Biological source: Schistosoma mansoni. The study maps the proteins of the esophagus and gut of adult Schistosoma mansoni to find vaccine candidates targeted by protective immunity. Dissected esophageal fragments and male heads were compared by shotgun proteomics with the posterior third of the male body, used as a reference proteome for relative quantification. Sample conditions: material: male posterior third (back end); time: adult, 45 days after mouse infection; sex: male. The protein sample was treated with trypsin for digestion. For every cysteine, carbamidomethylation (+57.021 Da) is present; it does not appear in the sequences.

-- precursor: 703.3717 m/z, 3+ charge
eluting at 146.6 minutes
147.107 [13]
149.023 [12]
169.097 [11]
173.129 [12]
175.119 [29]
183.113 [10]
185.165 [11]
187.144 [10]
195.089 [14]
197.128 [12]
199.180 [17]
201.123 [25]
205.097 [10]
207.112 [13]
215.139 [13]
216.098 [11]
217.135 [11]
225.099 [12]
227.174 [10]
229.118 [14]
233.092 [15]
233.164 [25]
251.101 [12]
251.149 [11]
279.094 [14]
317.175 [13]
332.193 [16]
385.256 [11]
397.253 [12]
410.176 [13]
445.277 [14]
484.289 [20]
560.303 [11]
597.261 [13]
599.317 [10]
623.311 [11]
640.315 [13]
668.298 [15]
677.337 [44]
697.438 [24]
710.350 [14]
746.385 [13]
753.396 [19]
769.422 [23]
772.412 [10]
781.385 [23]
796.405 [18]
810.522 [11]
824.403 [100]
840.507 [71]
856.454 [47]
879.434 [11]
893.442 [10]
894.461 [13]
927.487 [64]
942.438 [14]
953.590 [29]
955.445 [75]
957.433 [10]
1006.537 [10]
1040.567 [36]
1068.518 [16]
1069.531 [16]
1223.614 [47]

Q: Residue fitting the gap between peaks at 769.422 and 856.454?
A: Difference 87.032, in line with serine (S) (residue mass 87.032).

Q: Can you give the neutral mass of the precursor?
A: Applying (m/z − 1.00728) × 3 yields 2107.093 Da.

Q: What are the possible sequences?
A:
1. GHQSPVAFMIIASGLDSHLK: 0.99

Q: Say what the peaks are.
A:
y3: 397.253
y4: 484.289
y5: 599.317
y7: 769.422
y8: 856.454
y9: 927.487
y10: 1040.567
b2: 195.089
b4: 410.176
b7: 677.337
b8: 824.403
b9: 955.445
b10: 1068.518
b15-H2O^2: 746.385
a8: 796.405
internal ASG: 216.098